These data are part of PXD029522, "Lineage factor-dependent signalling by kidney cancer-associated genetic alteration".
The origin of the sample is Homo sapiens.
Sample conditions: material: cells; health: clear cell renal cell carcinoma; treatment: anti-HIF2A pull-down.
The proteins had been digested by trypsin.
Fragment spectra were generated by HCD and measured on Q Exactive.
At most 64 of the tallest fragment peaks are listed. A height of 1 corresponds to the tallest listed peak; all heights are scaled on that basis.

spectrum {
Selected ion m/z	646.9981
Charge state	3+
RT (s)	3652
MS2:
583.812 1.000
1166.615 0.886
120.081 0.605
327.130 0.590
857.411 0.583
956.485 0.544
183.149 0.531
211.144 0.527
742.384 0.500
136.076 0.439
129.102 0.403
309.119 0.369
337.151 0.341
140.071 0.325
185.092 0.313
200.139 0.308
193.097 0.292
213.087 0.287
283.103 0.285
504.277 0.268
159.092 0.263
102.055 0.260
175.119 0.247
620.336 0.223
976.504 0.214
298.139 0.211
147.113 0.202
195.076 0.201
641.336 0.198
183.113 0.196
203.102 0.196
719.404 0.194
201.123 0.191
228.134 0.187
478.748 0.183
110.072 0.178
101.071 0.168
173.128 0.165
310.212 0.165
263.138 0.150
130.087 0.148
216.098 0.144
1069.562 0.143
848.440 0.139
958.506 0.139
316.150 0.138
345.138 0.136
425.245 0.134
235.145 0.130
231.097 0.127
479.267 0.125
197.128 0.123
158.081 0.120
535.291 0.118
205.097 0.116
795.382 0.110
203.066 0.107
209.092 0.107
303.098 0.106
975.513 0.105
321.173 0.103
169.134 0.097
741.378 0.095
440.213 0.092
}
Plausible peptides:
1. ETNLDSLPLVDTHSK(+114.03)R (confidence 0.90)
PTMs: glutarylation on K15; Precursor mass error: +1.6 ppm; Backbone bonds with an ion: 11 of 15; Observed mass: 1937.972 Da; Residues the ladder does not order: E1-T2, D5-L7, S14-K15
Explained peaks:
y9^2 583.81
y9 1166.62
b3-18 327.13
y6 857.41
y7 956.49
internal-LP-28 183.15
internal-LP 211.14
y5 742.38
internal-NL-28 200.14
b2-18 213.09
y3 504.28
a1 102.06
y1 175.12
internal-LDS-18 298.14
y4 641.34
internal-SL-18 183.11
a2 203.10
internal-SL 201.12
internal-NL 228.13
y7^2 478.75
imm. H 110.07
internal-SL-28 173.13
internal-PLV 310.21
internal-TN 216.10
y8 1069.56
internal-LDS 316.15
b3 345.14
b2 231.10
y8^2 535.29
internal-DS 203.07
y4^2 321.17
y12^2 741.38
b4-18 440.21